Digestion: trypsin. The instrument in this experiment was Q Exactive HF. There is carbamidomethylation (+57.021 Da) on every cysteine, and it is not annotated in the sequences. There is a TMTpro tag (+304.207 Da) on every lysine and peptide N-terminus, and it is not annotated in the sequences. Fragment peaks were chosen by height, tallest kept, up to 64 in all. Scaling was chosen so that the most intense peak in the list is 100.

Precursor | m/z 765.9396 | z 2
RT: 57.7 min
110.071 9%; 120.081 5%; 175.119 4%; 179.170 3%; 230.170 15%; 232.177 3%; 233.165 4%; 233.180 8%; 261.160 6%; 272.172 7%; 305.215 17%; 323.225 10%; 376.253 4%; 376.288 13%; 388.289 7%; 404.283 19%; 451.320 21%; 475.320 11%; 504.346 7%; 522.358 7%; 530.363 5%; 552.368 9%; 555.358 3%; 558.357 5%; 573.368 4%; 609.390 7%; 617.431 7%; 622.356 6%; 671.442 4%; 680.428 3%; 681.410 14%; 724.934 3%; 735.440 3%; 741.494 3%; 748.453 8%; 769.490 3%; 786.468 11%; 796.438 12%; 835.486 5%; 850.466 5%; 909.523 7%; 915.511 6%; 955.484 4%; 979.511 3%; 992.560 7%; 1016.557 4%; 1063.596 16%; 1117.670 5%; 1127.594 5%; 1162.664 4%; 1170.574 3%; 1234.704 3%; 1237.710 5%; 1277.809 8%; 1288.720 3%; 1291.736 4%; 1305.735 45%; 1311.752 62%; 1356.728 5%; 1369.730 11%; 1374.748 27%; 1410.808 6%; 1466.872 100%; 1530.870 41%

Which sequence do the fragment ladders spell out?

The precursor ion at m/z 765.9396 carries charge 2+, so its neutral mass is 1529.865 Da.

y series, read from the C-terminus, starting from water plus a proton (19.018):
y1 451.320: +432.302 = K(+304.21)
y2 552.368: +101.048 = T
y3 681.410: +129.042 = E
y4 796.438: +115.028 = D
y5 909.523: +113.085 = L/I
y7 1127.594: +218.071 = a gap that may be A + M(+15.99), or M + S (this step gives no order)
Subtract the last y ion from the whole peptide (MH+): 403.28 = V with the terminal +304.21

b ladder, read from the N-terminal end, beginning with a proton (1.007):
b1 404.283: +403.276 = V with the terminal +304.21
b2 475.320: +71.037 = A
b3 622.356: +147.036 = M(+15.99)
b4 735.440: +113.084 = L/I
b5 850.466: +115.026 = D
b6 979.511: +129.045 = E
Beyond the last b ion, up to the whole peptide (MH+, less water): 533.35 = a gap that may be K(+304.21) + T (this step gives no order)

Peptide matched to the spectrum: VAM[Oxidation]IDETK, computed mass 1529.862 Da. The steps do not tell L from I, so the letters chosen there are not shown by the ladders.

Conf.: firm
Peaks accounted for: 305.215 intact tag; 376.288 a1; 404.283 b1; 451.320 y1; 475.320 b2; 552.368 y2; 558.357 b3-CH4SO; 622.356 b3; 671.442 b4-CH4SO; 681.410 y3; 735.440 b4; 786.468 b5-CH4SO; 796.438 y4; 850.466 b5; 909.523 y5; 915.511 b6-CH4SO; 979.511 b6; 992.560 y6-CH4SO; 1016.557 b7-CH4SO; 1063.596 y7-CH4SO; 1127.594 y7; 1530.870 prec